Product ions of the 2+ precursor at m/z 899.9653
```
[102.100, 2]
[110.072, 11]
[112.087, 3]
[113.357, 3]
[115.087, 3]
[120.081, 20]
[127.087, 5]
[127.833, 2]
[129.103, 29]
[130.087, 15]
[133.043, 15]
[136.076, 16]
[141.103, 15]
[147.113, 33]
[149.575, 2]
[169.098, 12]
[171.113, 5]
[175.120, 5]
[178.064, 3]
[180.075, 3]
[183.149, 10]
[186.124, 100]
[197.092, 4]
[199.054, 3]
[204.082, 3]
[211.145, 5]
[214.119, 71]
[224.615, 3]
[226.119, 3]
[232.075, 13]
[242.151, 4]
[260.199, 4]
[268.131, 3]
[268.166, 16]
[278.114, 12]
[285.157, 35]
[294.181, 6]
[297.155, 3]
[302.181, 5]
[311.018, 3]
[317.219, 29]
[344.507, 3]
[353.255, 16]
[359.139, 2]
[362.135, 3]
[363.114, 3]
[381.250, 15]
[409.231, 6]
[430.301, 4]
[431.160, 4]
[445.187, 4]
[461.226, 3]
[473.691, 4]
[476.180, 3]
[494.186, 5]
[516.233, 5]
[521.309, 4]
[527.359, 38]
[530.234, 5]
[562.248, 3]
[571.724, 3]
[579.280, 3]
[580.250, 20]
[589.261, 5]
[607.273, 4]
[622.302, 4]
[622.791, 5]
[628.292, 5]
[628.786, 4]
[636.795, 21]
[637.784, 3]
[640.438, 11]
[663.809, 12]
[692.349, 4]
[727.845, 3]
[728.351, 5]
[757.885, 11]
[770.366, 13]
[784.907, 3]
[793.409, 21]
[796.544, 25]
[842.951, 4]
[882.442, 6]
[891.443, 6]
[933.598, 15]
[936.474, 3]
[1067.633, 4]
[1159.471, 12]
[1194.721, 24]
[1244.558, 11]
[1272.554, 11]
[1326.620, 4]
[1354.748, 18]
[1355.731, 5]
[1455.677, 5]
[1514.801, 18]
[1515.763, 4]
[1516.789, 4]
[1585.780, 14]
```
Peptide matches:
#1 NVAC[Carbamidomethyl]C[Carbamidomethyl]GGFHRLPLGIK (99%)
Chemical formula: C78H127N25O20S2; Calculated monoisotopic mass: 1797.9131 Da; Precursor mass error: +1.7 ppm; Intensity explained: 72%; Backbone bonds with an ion: 13 of 15; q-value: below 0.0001; Protein match: 4-amino-5-hydroxymethyl-2-methylpyrimidine phosphate synthase (nmt-1, A7UXC1); Location: 326-341; Order taken from the database: G6-F8
Fragment assignments: 110.072 -> immonium H; 112.087 -> immonium R-NH3; 120.081 -> immonium F; 129.103 -> y1-H2O+; 130.087 -> y1-NH3+; 133.043 -> immonium C(cam); 147.113 -> y1+; 171.113 -> int(VA); 183.149 -> int(LP-CO); 186.124 -> a2+; 197.092 -> b2-NH3+; 204.082 -> int(AC[Carbamidomethyl]-CO); 211.145 -> int(LP); 214.119 -> b2+; 232.075 -> int(AC[Carbamidomethyl]); 260.199 -> y2+; 268.131 -> b3-NH3+; 268.166 -> int(PLG); 285.157 -> b3+; 317.219 -> y3+; 381.250 -> int(LPLG); 430.301 -> y4+; 445.187 -> b4+; 527.359 -> y5+; 571.724 -> b10-NH3++; 580.250 -> b10++; 636.795 -> b11++; 640.438 -> y6+; 757.885 -> y13++; 770.366 -> b14++; 784.907 -> y14-NH3++; 793.409 -> y14++; 796.544 -> y7+; 842.951 -> y15++; 891.443 -> parent-NH3++; 933.598 -> y8+; 1159.471 -> b10+; 1194.721 -> y11+; 1272.554 -> b11+; 1354.748 -> y12+; 1514.801 -> y13+; 1585.780 -> y14+

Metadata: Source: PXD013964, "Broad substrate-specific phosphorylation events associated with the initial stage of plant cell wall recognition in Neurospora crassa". The specimen is from Neurospora crassa. Recorded for this sample: strain: FGSC 2489; genotype: wild type; medium: Vogel's salts, pre-grown on 2% sucrose; treatment: D-xylose; dose: 2 mM; time: 2 minute. The protein sample was treated with trypsin for digestion. Measured on Q Exactive.